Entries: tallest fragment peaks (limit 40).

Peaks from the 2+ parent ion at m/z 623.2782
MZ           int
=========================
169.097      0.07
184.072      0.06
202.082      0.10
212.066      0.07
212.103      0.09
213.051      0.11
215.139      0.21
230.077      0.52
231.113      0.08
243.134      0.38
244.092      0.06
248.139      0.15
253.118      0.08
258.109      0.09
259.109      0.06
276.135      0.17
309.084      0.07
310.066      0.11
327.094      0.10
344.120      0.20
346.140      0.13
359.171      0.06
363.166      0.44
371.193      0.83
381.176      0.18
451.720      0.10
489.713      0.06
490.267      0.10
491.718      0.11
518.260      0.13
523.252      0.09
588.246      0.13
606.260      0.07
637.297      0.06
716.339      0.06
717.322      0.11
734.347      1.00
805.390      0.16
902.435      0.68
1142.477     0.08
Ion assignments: 523.252 (y4), 637.297 (y5), 734.347 (y6), 805.390 (y7), 902.435 (y8), 451.720 (y8(2+)), 230.077 (b2), 344.120 (b3), 716.339 (y6-18), 717.322 (y6-17), 212.066 (b2-18), 213.051 (b2-17), 327.094 (b3-17), 202.082 (a2), 169.097 (internal-PA), 212.103 (internal-NP), 359.171 (internal-PNF)
Leading candidate: NDNPAPNFNDK (confidence 99%)
Modified residues: none | Elemental formula: C52H76N16O20 | Intensity explained: 49% | Source protein: Glutamate synthase [NADPH] large chain (gltB, O67512) | Location: 1219-1229 | Protein's organism: Aquifex aeolicus | Measured neutral mass: 1244.542 Da

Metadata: Species sampled: Aquifex aeolicus. Recorded for this sample: strain: VF5; material: cells; medium: SME mineral medium with thiosulfate under H2/CO2; time: late exponential phase; extract: total protein extract (5% SDS), S-Trap digestion. Digested with trypsin. Instrument used: Q Exactive. Fragmentation used: HCD.